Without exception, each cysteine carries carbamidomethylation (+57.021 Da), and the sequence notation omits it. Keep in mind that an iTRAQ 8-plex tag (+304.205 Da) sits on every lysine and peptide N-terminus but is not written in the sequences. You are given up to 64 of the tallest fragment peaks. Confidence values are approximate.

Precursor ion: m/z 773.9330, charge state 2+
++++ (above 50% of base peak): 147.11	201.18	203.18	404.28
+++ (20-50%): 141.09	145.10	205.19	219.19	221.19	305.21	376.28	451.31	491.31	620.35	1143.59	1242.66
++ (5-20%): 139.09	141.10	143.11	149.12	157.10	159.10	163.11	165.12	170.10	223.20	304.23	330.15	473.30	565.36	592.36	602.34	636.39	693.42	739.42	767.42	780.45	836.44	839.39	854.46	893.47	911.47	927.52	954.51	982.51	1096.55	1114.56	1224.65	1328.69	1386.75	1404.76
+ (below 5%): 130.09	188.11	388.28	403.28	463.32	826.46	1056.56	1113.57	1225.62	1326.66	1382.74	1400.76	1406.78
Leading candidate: VSEFSGANK
How sure: 99%
Could also be: none
Modified residues: only the fixed ones
Chemical formula: C54[13C]14H111N17[15N]2O21
Mass error: -6.3 ppm
Share of listed intensity explained: 45%
Bond coverage: 8 of 8
Order not shown by the fragments: none
Ions assigned: 404.28: b1; 305.21: tag ion; 620.35: b3; 451.31: y1; 376.28: a1; 1143.59: y8; 491.31: b2; 565.36: y2; 780.45: y5; 767.42: b4; 982.51: b7; 911.47: b6; 693.42: y4; 927.52: y6; 1096.55: b8; 592.36: a3; 739.42: a4; 602.34: b3-H2O; 473.30: b2-H2O; 854.46: b5; 636.39: y3; 954.51: a7; 836.44: b5-H2O; 893.47: b6-H2O; 463.32: a2; 1056.56: y7; 826.46: a5

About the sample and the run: The sample analysed here came from Capra hircus. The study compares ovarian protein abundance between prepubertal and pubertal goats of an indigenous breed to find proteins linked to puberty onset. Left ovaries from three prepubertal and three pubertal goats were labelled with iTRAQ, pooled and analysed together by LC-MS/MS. Sample details: strain: Anhui white goat; material: ovary; itraq mix: prepubertal and pubertal ovaries. Digested with trypsin. Mass spectrometer: Q Exactive HF.